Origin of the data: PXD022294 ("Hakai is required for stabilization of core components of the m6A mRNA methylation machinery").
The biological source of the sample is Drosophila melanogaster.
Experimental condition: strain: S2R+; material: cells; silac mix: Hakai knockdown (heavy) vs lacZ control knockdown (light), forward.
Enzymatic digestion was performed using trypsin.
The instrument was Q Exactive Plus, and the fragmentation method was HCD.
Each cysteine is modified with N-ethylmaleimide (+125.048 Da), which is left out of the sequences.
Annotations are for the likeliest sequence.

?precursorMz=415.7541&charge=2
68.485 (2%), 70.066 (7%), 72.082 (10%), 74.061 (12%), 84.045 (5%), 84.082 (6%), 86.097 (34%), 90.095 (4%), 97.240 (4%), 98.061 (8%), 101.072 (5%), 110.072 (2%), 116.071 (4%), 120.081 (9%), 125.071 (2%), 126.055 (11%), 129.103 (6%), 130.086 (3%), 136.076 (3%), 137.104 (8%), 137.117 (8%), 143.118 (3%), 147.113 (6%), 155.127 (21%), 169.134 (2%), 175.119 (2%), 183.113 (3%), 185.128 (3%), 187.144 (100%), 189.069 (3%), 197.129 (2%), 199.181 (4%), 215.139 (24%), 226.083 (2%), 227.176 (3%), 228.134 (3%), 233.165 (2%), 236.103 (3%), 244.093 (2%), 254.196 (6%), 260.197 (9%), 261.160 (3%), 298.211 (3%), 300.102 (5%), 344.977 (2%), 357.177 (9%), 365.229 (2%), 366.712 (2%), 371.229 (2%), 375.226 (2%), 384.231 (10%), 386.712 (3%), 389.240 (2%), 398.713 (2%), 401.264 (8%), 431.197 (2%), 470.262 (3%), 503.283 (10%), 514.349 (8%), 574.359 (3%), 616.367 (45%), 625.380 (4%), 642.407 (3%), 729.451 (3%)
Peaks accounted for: y1 +K = 147.113, y2 +L = 260.197, y3 +E = 389.240, y4 +N = 503.283, y5 +L = 616.367, y6 +L = 729.451, y6^2+ = 365.229, b2 +TL = 215.139, y1-H2O = 129.103, y1-NH3 = 130.086, y3-H2O = 371.229, b2-H2O = 197.129, a1 = 74.061, a2 = 187.144, int(LL-CO) = 199.181, int(NE-H2O) = 226.083, int(LL) = 227.176, int(LN) = 228.134, int(NE) = 244.093, int(LNE) = 357.177, int(LLNE) = 470.262, immonium E-H2O = 84.045, immonium K-NH3 = 84.082, immonium L/I = 86.097
Likeliest peptide: TLLNELK
Est. probability: 99%
PTMs: none; Calculated monoisotopic mass: 829.4909 Da; Backbone bonds with an ion: 6 of 6; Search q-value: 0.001